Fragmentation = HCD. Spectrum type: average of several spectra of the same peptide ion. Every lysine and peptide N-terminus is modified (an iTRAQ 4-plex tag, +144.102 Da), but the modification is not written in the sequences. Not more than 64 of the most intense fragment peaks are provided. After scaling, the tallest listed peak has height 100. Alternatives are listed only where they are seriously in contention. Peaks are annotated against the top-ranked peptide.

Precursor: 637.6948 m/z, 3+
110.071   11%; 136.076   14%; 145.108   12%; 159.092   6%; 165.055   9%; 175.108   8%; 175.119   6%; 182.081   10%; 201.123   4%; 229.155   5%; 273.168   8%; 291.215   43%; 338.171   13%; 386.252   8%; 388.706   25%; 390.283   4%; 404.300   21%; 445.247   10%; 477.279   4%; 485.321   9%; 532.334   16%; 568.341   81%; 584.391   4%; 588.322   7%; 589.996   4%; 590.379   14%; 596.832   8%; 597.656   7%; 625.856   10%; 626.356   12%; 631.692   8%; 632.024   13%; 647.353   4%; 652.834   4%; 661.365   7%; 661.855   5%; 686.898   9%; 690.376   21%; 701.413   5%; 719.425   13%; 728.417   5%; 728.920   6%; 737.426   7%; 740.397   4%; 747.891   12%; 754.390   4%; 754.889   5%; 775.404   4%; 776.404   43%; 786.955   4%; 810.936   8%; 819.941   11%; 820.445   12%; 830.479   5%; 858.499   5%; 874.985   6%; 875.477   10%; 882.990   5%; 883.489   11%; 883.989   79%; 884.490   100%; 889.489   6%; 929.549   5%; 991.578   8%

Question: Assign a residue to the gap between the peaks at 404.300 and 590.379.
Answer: A residue mass of 186.079, that of tryptophan (W), matches the observed gap of 186.079.

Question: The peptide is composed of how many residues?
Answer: 11 residues in total.

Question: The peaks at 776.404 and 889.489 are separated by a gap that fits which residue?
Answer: The difference is 113.085, which corresponds to leucine or isoleucine (L/I), residue mass 113.084.

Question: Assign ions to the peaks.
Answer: 291.215: y1 | 404.300: y2 | 590.379: y3 | 719.425: y4 | 568.341: y7^2 | 625.856: y8^2 | 690.376: y9^2 | 747.891: y10^2 | 532.334: b2 | 776.404: b4 | 388.706: b4^2 | 889.489: b5 | 445.247: b5^2 | 596.832: b7^2 | 754.390: b9^2 | 810.936: b10^2 | 701.413: y4-H2O | 858.499: y5-NH3 | 588.322: b7-NH3^2 | 652.834: b8-NH3^2 | 631.692: prec-H2O^3 | 632.024: prec-NH3^3 | 159.092: immonium W | 145.108: cleaved tag | 626.356: y8^2 M+1 | 754.889: b9^2 M+1

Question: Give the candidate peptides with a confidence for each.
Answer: KDEDLFREWLK, 99%

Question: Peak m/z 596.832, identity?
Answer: The peak at m/z 596.832 is assigned to b7^2, which represents the first 7 residues (KDEDLFR), charge 2+.

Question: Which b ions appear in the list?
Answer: b2, b4, b5, b7, b9 and b10.